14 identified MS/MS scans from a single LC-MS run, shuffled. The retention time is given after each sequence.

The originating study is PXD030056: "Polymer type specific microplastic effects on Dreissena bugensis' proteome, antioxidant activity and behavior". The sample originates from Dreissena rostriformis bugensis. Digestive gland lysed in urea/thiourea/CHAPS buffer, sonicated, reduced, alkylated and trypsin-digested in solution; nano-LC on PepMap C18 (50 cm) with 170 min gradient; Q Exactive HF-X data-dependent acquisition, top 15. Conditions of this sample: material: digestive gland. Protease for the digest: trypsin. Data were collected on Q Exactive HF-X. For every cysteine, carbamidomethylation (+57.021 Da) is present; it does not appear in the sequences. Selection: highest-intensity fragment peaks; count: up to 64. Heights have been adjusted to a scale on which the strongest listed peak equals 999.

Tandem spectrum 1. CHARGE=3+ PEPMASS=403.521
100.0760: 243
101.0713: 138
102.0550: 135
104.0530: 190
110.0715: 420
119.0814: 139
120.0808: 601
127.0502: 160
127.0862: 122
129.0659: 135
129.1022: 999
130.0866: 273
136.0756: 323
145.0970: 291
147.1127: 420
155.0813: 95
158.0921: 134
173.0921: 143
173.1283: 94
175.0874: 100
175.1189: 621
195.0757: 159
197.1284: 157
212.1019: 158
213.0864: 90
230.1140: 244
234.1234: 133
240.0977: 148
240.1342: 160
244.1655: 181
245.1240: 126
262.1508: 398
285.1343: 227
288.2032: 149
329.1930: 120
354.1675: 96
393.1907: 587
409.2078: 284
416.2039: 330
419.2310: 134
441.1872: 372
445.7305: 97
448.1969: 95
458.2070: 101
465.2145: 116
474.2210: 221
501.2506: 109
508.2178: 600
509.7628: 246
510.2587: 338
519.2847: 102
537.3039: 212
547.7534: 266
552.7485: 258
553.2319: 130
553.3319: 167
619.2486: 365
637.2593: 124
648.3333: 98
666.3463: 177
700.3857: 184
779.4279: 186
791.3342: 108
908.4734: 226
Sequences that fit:
  NFRGPEDMSR	99%
Peak labels: 102.0550: imm. E; 104.0530: imm. M; 120.0808: imm. F; 158.0921: y1-NH3; 175.1189: y1; 234.1234: a2; 245.1240: y2-NH3; 262.1508: y2; 393.1907: y3; 465.2145: y8-H2O++; 474.2210: y8++; 508.2178: y4; 547.7534: y9++; 619.2486: y5-H2O; 637.2593: y5; 791.3342: y7
Eluted at 43.5 min

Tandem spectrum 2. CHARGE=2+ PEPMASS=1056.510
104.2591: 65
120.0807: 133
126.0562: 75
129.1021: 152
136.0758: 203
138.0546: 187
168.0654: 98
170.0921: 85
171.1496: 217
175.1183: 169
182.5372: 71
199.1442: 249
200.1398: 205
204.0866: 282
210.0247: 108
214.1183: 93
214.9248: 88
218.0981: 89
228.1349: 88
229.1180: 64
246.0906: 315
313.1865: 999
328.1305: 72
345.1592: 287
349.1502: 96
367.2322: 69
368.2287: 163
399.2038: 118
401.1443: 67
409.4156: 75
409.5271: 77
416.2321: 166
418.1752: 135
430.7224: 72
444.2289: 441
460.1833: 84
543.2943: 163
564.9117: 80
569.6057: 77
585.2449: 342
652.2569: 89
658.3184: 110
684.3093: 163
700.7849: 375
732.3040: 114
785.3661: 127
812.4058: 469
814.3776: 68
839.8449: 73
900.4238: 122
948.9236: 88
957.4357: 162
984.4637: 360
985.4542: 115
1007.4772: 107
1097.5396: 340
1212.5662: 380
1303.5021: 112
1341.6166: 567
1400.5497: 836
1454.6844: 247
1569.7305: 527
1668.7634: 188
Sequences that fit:
  VVNMVDIEDLGDKVSYCR	99%
Peak labels: 136.0758: imm. Y; 171.1496: a2; 175.1183: y1; 199.1442: b2; 214.1183: internal VN; 229.1180: internal DI; 246.0906: internal NM; 313.1865: b3; 345.1592: internal VNM; 416.2321: a4; 444.2289: b4; 460.1833: internal NMVD; 543.2943: b5; 585.2449: y4; 658.3184: b6; 684.3093: y5; 785.3661: y13++; 812.4058: y6; 900.4238: y15++; 948.9236: y16-NH3++; 957.4357: y16++; 984.4637: y8; 1097.5396: y9; 1212.5662: y10; 1341.6166: y11; 1454.6844: y12; 1569.7305: y13; 1668.7634: y14
Eluted at 109.4 min

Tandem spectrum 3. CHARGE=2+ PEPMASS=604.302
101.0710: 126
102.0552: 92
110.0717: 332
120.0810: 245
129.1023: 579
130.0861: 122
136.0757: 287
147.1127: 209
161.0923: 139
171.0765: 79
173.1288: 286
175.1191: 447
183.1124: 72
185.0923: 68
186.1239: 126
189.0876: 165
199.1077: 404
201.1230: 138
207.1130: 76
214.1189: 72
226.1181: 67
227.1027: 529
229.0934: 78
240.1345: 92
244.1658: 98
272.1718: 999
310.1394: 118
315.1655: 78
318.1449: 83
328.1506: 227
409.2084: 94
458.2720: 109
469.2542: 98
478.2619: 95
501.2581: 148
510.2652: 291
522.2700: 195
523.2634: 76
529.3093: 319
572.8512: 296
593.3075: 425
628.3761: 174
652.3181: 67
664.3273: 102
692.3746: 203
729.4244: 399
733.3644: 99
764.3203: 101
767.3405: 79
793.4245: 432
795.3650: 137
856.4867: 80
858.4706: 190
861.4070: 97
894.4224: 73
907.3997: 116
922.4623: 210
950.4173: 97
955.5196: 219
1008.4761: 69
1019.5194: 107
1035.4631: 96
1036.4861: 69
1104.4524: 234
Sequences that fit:
  TSPETVATVM(+15.99)R	99%
Peak labels: 102.0552: imm. E; 161.0923: a2; 171.0765: b2-H2O; 175.1191: y1; 189.0876: b2; 310.1394: internal PET-H2O; 328.1506: internal PET; 458.2720: y4-CH4SO; 478.2619: y9-CH4SO++; 501.2581: y9-H2O++; 510.2652: y9++; 522.2700: y4; 529.3093: y5-CH4SO; 593.3075: y5; 628.3761: y6-CH4SO; 692.3746: y6; 729.4244: y7-CH4SO; 793.4245: y7; 858.4706: y8-CH4SO; 922.4623: y8; 955.5196: y9-CH4SO; 1019.5194: y9
Eluted at 46.7 min

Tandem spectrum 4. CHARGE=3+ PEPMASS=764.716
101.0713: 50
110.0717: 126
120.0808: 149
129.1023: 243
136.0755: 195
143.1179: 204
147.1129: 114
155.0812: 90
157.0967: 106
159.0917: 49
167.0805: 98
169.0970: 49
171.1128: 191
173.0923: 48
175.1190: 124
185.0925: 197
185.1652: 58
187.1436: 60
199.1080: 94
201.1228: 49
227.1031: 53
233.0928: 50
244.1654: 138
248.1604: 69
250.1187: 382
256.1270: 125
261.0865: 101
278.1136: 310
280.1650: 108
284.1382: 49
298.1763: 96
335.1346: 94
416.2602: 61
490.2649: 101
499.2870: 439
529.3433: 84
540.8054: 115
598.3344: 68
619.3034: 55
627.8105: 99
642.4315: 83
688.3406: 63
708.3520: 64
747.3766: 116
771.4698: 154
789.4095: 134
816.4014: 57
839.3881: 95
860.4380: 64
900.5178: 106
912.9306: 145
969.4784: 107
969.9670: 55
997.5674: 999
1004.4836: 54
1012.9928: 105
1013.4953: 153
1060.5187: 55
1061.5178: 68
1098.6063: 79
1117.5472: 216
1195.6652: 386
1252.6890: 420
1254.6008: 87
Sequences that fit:
  VAPSLFFEFHGAEAGLENQTK	99%
Peak labels: 101.0713: imm. Q; 110.0717: imm. H; 120.0808: imm. F; 129.1023: y1-H2O; 143.1179: a2; 147.1129: y1; 171.1128: b2; 248.1604: y2; 256.1270: internal APS; 280.1650: internal PSL-H2O; 298.1763: internal PSL; 490.2649: y4; 619.3034: y5; 627.8105: y12++; 789.4095: y7; 839.3881: y15++; 860.4380: y8; 912.9306: y16++; 969.4784: y17++; 1004.4836: y18-NH3++; 1012.9928: y18++; 1013.4953: y18++ isotope; 1060.5187: y10; 1061.5178: y19++; 1117.5472: y11; 1254.6008: y12
Eluted at 115.0 min

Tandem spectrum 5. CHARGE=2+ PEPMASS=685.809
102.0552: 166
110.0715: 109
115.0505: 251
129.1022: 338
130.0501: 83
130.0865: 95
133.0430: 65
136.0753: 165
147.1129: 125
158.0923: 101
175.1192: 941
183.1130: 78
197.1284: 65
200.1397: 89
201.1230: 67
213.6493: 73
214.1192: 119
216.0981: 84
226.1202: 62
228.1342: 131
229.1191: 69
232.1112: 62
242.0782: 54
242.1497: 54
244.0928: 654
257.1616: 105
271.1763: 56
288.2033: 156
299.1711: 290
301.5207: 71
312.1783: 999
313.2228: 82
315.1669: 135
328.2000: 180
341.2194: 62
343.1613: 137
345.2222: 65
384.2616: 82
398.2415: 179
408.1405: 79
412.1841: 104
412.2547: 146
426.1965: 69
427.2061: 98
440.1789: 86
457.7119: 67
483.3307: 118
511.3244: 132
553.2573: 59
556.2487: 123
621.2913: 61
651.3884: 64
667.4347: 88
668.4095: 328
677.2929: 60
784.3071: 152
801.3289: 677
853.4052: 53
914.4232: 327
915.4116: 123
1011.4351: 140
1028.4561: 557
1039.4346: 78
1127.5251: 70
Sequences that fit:
  GGEVNLNMEDHR	99%
Peak labels: 102.0552: imm. E; 110.0715: imm. H; 115.0505: b2; 158.0923: y1-NH3; 175.1192: y1; 200.1397: internal NL-CO; 201.1230: internal EV-CO; 214.1192: internal VN; 216.0981: a3; 228.1342: internal NL; 229.1191: internal EV; 244.0928: b3; 312.1783: y2; 315.1669: a4; 343.1613: b4; 427.2061: y3; 440.1789: b5-NH3; 457.7119: y7++; 553.2573: b6-NH3; 556.2487: y4; 677.2929: parent-NH3++; 784.3071: y6-NH3; 801.3289: y6; 914.4232: y7; 1011.4351: y8-NH3; 1028.4561: y8; 1127.5251: y9
Eluted at 50.1 min

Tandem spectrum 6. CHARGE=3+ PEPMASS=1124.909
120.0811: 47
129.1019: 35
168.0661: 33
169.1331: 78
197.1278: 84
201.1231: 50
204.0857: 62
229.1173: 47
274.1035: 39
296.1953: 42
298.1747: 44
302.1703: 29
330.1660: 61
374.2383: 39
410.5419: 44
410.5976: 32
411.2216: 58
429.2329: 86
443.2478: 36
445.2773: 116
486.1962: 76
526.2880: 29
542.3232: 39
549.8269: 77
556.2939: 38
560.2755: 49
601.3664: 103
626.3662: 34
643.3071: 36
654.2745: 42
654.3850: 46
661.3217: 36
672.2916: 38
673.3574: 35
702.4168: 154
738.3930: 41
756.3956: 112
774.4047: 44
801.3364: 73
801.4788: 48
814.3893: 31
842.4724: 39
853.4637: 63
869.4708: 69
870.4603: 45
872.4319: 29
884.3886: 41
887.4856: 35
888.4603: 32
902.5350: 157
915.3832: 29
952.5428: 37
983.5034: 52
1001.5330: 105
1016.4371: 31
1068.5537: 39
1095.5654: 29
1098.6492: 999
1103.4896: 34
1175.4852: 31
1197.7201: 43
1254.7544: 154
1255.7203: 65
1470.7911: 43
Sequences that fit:
  ISLEVMTLNPVCESVETSEGVPVTVTGVAQVK	99%
Peak labels: 129.1019: y1-H2O; 169.1331: internal PV-CO; 197.1278: internal PV; 201.1231: b2; 229.1173: internal EV; 274.1035: internal SEG; 296.1953: b3-H2O; 298.1747: internal PVT; 302.1703: internal TVT; 330.1660: internal SLE; 374.2383: y3; 429.2329: internal SLEV; 443.2478: b4; 445.2773: y4; 542.3232: b5; 549.8269: y11++; 601.3664: y6; 673.3574: b6; 702.4168: y7; 756.3956: b7-H2O; 774.4047: b7; 801.4788: y8; 869.4708: b8-H2O; 887.4856: b8; 902.5350: y9; 1001.5330: b9; 1098.6492: y11; 1197.7201: y12; 1254.7544: y13; 1470.7911: y15
Eluted at 153.8 min

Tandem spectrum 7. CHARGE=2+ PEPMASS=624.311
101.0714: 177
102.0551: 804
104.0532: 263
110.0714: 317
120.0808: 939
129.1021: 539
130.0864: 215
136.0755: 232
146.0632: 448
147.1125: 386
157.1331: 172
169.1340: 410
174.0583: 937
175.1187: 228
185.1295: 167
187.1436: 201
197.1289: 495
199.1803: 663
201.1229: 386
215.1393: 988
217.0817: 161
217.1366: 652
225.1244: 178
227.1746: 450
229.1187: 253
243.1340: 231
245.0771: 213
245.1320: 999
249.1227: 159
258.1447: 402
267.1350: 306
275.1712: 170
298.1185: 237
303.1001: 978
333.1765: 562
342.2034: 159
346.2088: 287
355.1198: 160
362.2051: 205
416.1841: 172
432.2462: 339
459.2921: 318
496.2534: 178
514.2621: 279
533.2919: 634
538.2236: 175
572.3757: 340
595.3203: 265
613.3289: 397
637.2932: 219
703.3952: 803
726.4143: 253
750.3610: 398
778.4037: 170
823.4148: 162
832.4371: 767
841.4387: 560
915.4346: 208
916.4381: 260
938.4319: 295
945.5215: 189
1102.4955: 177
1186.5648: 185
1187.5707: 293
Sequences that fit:
  (+42.01)-MEIEGITVGEK	99%
Peak labels: 102.0551: imm. E; 104.0532: imm. M; 129.1021: y1-H2O; 130.0864: y1-NH3; 146.0632: a1; 147.1125: y1; 174.0583: b1; 258.1447: y2-H2O; 303.1001: b2; 333.1765: y3; 416.1841: b3; 432.2462: y4; 533.2919: y5; 703.3952: y7; 832.4371: y8; 945.5215: y9
Probable co-eluting peptide: EIRDVIDETDLLLAQK (3+, m/z 624.34): 243.1340: b2; 275.1712: y2; 346.2088: y3; 459.2921: y4; 514.2621: b4; 572.3757: y5; 613.3289: b5; 726.4143: b6; 841.4387: b7
Eluted at 126.3 min

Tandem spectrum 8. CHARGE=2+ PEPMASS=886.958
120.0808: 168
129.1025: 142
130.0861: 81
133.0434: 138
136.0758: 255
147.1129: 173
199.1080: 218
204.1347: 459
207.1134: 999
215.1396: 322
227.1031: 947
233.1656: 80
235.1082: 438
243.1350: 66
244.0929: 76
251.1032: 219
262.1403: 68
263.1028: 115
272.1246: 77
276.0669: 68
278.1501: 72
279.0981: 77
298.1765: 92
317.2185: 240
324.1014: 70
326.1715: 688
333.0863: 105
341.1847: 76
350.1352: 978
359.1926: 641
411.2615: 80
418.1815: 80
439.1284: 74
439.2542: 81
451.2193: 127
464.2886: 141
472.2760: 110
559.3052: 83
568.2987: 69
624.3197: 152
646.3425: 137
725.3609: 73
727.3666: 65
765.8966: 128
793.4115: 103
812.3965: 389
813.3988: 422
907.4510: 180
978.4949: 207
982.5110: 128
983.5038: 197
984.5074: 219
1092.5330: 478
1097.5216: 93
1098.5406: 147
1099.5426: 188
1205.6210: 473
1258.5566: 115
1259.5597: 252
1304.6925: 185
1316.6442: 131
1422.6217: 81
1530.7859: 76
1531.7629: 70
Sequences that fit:
  ELPEVINANFSSLPDK	99%
Peak labels: 120.0808: imm. F; 129.1025: y1-H2O; 130.0861: y1-NH3; 147.1129: y1; 215.1396: a2; 243.1350: b2; 262.1403: y2; 298.1765: internal SLP; 326.1715: internal PEV; 341.1847: y3-H2O; 359.1926: y3; 439.2542: internal LPEV; 451.2193: b4-H2O; 472.2760: y4; 559.3052: y5; 568.2987: b5; 646.3425: y6; 765.8966: y14++; 793.4115: y7; 907.4510: y8; 978.4949: y9; 1092.5330: y10; 1205.6210: y11; 1304.6925: y12; 1530.7859: y14
Probable co-eluting peptide: SFDYCDGISTCFLGK (2+, m/z 885.37): 204.1347: y2; 235.1082: b2; 317.2185: y3; 350.1352: b3; 464.2886: y4; 624.3197: y5; 812.3965: y7; 982.5110: y9
Eluted at 118.0 min

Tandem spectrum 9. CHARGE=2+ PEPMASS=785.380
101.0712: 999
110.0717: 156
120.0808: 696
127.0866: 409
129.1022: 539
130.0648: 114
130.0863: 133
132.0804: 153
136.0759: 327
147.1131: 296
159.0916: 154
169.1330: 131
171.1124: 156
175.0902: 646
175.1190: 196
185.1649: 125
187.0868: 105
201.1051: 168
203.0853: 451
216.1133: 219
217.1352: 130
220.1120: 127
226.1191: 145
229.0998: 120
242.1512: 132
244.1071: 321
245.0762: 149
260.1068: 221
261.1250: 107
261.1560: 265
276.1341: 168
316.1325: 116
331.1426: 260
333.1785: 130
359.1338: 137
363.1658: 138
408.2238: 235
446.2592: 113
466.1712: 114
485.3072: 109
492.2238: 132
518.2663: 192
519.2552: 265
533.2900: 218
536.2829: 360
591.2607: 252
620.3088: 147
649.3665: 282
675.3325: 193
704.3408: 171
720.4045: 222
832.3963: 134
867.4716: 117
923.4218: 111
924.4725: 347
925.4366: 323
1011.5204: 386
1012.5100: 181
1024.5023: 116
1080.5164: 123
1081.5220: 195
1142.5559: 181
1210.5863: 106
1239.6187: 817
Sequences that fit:
  AMQPMSGFAIQFNK	99%
Peak labels: 101.0712: imm. Q; 120.0808: imm. F; 129.1022: y1-H2O; 130.0863: y1-NH3; 147.1131: y1; 175.0902: a2; 203.0853: b2; 261.1560: y2; 276.1341: internal GFA; 316.1325: internal PMS; 331.1426: b3; 363.1658: internal SGFA; 408.2238: y3; 519.2552: y4-NH3; 536.2829: y4; 591.2607: internal PMSGFA; 620.3088: y11++; 649.3665: y5; 675.3325: y12-H2O++; 720.4045: y6; 867.4716: y7; 1011.5204: y9; 1142.5559: y10; 1239.6187: y11
Probable co-eluting peptide: GWDEGVMQMSLGEK (2+, m/z 783.85): 244.1071: b2; 333.1785: y3; 359.1338: b3; 446.2592: y4; 533.2900: y5
Eluted at 110.6 min

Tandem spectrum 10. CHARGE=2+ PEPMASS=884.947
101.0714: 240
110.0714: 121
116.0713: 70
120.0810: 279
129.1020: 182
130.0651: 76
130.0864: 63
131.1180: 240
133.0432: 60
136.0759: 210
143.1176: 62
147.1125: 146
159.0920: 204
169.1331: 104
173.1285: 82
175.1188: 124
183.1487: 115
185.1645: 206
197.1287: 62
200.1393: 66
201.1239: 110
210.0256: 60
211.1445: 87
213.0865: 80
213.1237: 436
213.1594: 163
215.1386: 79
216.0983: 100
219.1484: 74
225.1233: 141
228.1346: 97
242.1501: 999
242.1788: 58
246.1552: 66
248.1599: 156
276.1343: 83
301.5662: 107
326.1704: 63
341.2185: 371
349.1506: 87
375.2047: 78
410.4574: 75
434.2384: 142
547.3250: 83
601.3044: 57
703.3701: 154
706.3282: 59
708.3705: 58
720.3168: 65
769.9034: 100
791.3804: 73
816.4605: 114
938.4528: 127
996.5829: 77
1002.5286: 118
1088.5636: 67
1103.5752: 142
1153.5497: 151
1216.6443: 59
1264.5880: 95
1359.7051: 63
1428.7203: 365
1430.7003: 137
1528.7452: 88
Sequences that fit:
  LQVFQSQFDELWTK	99%
Peak labels: 101.0714: imm. Q; 120.0810: imm. F; 129.1020: y1-H2O; 130.0864: y1-NH3; 147.1125: y1; 159.0920: imm. W; 225.1233: b2-NH3; 242.1501: b2; 248.1599: y2; 341.2185: b3; 375.2047: internal QVF; 434.2384: y3; 547.3250: y4; 703.3701: b6; 706.3282: y11-NH3++; 791.3804: y6; 938.4528: y7; 1153.5497: y9; 1264.5880: y10-NH3
Eluted at 137.1 min

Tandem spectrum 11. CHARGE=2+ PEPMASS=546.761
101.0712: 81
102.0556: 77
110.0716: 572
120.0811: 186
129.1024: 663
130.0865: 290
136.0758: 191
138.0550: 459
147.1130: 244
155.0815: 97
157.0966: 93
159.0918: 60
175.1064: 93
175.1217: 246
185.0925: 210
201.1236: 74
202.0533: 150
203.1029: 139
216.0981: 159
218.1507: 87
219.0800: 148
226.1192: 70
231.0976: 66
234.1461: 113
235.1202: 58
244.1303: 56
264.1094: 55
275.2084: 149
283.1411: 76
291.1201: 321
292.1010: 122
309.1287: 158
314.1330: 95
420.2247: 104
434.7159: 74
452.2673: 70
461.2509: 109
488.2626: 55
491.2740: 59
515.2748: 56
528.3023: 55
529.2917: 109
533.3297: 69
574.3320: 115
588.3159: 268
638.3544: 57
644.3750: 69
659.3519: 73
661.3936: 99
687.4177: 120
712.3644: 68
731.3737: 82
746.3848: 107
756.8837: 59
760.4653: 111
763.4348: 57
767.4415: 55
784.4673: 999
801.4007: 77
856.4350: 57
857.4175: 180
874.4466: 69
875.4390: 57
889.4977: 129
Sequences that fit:
  AM(+15.99)QSAPAWSK	99%
Peak labels: 101.0712: imm. Q; 129.1024: y1-H2O; 130.0865: y1-NH3; 147.1130: y1; 155.0815: b2-CH4SO; 159.0918: imm. W; 219.0800: b2; 234.1461: y2; 283.1411: b3-CH4SO; 420.2247: y3; 588.3159: y5; 659.3519: y6; 746.3848: y7; 856.4350: y8-H2O; 857.4175: y8-NH3; 874.4466: y8
Eluted at 42.1 min

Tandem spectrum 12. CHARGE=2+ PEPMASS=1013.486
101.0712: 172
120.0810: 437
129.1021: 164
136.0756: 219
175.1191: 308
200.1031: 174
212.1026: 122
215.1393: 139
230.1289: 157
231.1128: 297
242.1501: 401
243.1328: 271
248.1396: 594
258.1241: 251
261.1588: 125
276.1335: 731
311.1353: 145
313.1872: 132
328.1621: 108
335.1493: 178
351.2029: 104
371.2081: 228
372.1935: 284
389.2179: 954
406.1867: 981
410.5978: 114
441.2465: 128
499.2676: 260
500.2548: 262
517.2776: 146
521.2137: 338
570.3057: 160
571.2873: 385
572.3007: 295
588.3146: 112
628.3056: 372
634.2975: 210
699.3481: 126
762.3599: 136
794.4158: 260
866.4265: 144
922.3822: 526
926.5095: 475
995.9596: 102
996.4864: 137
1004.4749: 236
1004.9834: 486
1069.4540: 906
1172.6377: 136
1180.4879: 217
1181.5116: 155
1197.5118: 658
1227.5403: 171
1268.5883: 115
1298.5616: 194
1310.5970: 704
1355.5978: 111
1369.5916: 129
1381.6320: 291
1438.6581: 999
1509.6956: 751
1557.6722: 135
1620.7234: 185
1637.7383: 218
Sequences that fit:
  QFLQAGALQFCQIDACR	99%
Peak labels: 101.0712: a1; 120.0810: imm. F; 175.1191: y1; 200.1031: internal QA; 242.1501: internal LQ; 248.1396: a2; 258.1241: b2-H2O; 261.1588: internal FL; 276.1335: b2; 313.1872: internal LQA; 328.1621: internal QAGA; 335.1493: y2; 371.2081: b3-H2O; 372.1935: b3-NH3; 389.2179: b3; 406.1867: y3; 499.2676: b4-H2O; 500.2548: b4-NH3; 517.2776: b4; 521.2137: y4; 570.3057: b5-H2O; 571.2873: b5-NH3; 588.3146: b5; 628.3056: b6-NH3; 634.2975: y5; 699.3481: b7-NH3; 762.3599: y6; 922.3822: y7; 1004.4749: parent-H2O++; 1004.9834: parent-H2O++ isotope; 1069.4540: y8; 1180.4879: y9-NH3; 1197.5118: y9; 1310.5970: y10; 1381.6320: y11; 1438.6581: y12; 1509.6956: y13; 1620.7234: y14-NH3; 1637.7383: y14
Eluted at 118.6 min

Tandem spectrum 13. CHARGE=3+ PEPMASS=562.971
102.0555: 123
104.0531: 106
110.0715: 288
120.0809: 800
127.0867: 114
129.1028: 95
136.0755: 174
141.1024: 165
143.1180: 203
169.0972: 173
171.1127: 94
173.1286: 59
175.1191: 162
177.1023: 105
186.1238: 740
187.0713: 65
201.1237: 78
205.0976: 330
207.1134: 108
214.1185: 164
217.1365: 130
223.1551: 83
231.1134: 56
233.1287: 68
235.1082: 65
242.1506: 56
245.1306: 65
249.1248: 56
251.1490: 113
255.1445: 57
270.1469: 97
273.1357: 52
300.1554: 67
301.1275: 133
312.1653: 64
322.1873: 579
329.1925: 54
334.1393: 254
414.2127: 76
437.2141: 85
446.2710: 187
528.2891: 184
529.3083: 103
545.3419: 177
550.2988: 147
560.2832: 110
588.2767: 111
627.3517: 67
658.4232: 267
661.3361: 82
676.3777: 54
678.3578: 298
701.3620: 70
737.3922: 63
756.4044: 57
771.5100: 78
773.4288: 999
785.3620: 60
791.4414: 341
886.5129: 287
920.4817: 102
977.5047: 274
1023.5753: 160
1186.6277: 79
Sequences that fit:
  NVSSIYHLPFSIGPR	99%
Peak labels: 110.0715: imm. H; 120.0809: imm. F; 136.0755: imm. Y; 143.1180: internal IG-CO; 171.1127: internal IG; 173.1286: internal SI-CO; 175.1191: y1; 186.1238: a2; 201.1237: internal SI; 207.1134: internal FS-CO; 214.1185: b2; 223.1551: internal HL-CO; 235.1082: internal FS; 251.1490: internal HL; 255.1445: y2-NH3; 273.1357: internal YH-CO; 301.1275: internal YH; 312.1653: y3-NH3; 329.1925: y3; 414.2127: internal IYH; 529.3083: y5; 676.3777: y6; 737.3922: y13++; 756.4044: y7-NH3; 773.4288: y7; 886.5129: y8; 1023.5753: y9; 1186.6277: y10
Eluted at 110.3 min

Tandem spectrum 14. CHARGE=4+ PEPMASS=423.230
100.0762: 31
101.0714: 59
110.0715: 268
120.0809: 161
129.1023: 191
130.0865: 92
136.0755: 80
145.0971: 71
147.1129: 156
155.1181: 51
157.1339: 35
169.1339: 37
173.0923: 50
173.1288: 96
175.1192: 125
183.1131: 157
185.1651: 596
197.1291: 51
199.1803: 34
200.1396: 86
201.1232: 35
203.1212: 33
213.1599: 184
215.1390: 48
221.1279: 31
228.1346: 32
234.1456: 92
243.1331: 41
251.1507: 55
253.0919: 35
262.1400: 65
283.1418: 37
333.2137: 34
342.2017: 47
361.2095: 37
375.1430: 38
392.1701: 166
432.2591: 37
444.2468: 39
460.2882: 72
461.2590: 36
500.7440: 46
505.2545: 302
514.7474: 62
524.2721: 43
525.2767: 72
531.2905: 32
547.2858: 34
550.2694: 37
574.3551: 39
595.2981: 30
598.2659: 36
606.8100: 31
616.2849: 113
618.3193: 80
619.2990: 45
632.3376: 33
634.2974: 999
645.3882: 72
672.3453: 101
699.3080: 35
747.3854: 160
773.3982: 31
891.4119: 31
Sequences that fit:
  QVLHTVDDHAIQVSK	99%
Peak labels: 101.0714: a1; 110.0715: imm. H; 129.1023: y1-H2O; 130.0865: y1-NH3; 147.1129: y1; 200.1396: a2; 228.1346: b2; 234.1456: y2; 333.2137: y3; 444.2468: y4-NH3; 514.7474: b9-NH3++; 547.2858: y10-H2O++; 574.3551: y5; 606.8100: y11++; 645.3882: y6; 891.4119: b8-NH3
Eluted at 52.5 min